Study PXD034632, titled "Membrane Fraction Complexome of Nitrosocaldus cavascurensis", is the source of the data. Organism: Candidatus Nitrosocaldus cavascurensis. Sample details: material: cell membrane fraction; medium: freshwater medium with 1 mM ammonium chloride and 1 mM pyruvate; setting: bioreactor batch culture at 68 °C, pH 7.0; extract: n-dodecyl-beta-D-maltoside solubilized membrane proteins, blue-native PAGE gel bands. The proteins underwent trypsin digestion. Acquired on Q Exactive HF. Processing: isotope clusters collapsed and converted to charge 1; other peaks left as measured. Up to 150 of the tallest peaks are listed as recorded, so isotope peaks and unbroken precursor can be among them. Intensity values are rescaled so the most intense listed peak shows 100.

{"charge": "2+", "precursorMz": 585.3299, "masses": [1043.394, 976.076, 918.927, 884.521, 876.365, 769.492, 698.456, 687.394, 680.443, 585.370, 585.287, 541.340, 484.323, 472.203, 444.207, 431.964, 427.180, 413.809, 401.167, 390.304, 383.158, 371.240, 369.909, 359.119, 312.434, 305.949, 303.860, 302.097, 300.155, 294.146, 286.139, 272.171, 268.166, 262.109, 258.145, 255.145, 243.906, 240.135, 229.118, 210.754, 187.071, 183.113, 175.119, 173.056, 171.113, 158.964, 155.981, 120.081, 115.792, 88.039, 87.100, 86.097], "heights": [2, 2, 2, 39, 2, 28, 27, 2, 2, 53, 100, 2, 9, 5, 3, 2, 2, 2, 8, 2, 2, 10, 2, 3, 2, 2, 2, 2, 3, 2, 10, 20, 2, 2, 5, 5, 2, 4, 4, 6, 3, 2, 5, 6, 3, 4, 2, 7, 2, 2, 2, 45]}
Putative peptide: DGLDALTLVPR
Assignment confidence: near certain
Mods: none; Elemental formula: C51H88N14O17; Explained intensity: 53%; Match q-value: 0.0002; Source protein: Putative glycosyltransferase family 2 (NCAV_1082, A0A2K5ARM8)
Interpreted peaks:
86.10  immonium L/I
87.10  immonium L/I iso1
88.04  a1
171.11  GL internal
173.06  b2
175.12  y1
187.07  DA internal
229.12  LD internal
255.15  y2-NH3
258.15  a3
272.17  y2
286.14  b3
300.16  LDA internal
371.24  y3
383.16  b4-H2O
401.17  b4
444.21  a5
472.20  b5
484.32  y4
680.44  y6-H2O
698.46  y6
769.49  y7
884.52  y8